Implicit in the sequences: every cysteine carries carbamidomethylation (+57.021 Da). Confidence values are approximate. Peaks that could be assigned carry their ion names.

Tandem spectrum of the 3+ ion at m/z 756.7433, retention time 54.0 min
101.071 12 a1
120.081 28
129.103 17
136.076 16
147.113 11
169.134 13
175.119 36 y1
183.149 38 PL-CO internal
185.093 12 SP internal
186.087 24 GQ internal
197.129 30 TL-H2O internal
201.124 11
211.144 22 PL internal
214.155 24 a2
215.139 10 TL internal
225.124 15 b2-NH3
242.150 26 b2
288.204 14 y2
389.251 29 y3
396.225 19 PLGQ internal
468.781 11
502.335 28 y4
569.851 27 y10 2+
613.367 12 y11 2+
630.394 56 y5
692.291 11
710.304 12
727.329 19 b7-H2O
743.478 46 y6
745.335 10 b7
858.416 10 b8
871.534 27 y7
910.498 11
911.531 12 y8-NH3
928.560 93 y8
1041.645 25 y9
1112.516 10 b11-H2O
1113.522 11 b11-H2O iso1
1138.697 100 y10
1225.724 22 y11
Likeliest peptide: QLEN(deam)GTTLGQSPLGQIQLTIR, 0.90
Modified residues: deamidation on N4
Monoisotopic mass: 2267.2121 Da
Mass error: -1.8 ppm
Matched intensity: 85%
Protein: Extended synaptotagmin-2 (ESYT2, A0FGR8)
Location: 775-795
Measured neutral mass: 2267.208 Da
Residues whose order the peaks leave open: Q1-L2, E3-T7, G9-Q10

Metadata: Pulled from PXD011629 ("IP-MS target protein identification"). Experimental condition: material: SDS-PAGE gel band of immunoprecipitate; treatment: immunoprecipitation with monoclonal antibody; extract: antibody pull-down, in-gel digest. Protein cleavage by trypsin. The method of fragmentation was HCD.